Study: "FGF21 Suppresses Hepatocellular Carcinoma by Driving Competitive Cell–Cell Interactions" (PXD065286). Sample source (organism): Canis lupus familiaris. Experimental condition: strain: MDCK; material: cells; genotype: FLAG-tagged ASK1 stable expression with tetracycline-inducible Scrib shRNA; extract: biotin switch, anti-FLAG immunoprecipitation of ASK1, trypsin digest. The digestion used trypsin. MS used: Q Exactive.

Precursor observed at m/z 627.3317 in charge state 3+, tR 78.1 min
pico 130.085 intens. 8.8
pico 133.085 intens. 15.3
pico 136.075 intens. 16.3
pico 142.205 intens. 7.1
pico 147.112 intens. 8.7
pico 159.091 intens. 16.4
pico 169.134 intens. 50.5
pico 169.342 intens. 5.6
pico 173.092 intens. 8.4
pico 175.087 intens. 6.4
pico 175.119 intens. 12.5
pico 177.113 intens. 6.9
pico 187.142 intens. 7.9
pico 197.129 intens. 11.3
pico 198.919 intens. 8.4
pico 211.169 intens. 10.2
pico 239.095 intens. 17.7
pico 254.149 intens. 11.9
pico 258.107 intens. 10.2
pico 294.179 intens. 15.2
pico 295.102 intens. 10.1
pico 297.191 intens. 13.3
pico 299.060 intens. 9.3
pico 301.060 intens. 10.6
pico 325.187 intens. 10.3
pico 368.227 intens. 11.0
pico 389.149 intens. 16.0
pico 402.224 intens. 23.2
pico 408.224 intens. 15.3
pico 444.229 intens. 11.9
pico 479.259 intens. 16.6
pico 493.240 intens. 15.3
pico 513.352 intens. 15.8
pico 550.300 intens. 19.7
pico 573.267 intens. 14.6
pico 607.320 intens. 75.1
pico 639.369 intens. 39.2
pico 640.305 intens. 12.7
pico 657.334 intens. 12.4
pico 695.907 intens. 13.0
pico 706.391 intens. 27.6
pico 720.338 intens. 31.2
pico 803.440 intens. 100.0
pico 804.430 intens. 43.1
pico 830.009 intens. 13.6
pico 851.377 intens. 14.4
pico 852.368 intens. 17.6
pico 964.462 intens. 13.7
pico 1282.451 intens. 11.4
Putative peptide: LAMQEFMILPVGAANFK (confidence 0.99)
PTMs: none; Monoisotopic mass: 1878.9736 Da; Precursor mass error: -0.2 ppm; Explained intensity: 57%; Cleavages seen: 13 of 16; Protein: phosphopyruvate hydratase (ENO1, A0A8P0PFC0); Protein positions: 169-185; Species: Canis lupus; Residues the ladder does not order: L1-Q4
Peaks accounted for:
147.112  y1
294.179  y2
408.224  y3
479.259  y4
550.300  y5
607.320  y6
706.391  y7
803.440  y8
402.224  y8++
444.229  b4
573.267  b5
720.338  b6
851.377  b7
964.462  b8
130.085  y1-NH3
169.134  internal PV-CO
197.129  internal PV
254.149  internal PVG
258.107  internal QE
325.187  internal PVGA
389.149  internal MQE